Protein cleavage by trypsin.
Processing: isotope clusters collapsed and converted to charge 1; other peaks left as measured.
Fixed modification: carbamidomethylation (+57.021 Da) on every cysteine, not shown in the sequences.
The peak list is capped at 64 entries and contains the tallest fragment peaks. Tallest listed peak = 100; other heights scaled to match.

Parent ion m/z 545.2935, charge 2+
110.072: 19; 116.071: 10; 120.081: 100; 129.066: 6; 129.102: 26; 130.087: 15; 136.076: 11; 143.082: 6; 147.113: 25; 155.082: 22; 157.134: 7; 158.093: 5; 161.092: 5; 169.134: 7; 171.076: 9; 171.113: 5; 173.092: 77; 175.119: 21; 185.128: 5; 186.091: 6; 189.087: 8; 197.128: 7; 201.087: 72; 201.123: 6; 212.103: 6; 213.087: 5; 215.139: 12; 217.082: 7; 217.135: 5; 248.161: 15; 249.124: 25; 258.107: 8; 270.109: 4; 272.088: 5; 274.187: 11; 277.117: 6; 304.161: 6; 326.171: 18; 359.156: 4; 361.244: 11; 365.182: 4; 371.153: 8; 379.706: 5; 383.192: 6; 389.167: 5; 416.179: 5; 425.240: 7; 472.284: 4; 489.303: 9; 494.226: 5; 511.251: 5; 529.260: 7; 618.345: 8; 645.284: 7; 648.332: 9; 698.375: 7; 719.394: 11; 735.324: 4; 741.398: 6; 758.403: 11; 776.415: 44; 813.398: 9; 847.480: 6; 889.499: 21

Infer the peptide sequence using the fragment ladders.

At charge 2+, a precursor m/z of 545.2935 gives a neutral mass of 1088.572 Da.

y series, read from the C-terminus, starting from water plus a proton (19.018):
y1 147.113: +128.095 = K
y2 248.161: +101.048 = T
y3 361.244: +113.083 = L/I
y4 489.303: +128.059 = Q
y5 618.345: +129.042 = E
y6 719.394: +101.049 = T
y7 776.415: +57.021 = G
y8 889.499: +113.084 = L/I
End of the y ladder to MH+: 200.08 = a gap consistent with A + E

Sequence with mass gaps: {200.08}LGTEQLTK. Leu and Ile weigh the same, so both are written L.

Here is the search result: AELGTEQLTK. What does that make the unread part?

AE accounts for the 200.08 gap (calc. 200.080).
The peptide's calculated mass is 1088.571 Da.

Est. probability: 99%
Peak annotations: y1 (147.113); y2 (248.161); y3 (361.244); y4 (489.303); y5 (618.345); y6 (719.394); y7 (776.415); y8 (889.499); b2 (201.087); y1-H2O (129.102); y1-NH3 (130.087); y7-H2O (758.403); y7-H2O^2 (379.706); a2 (173.092); internal-TEQ (359.156); internal-GTEQ (416.179)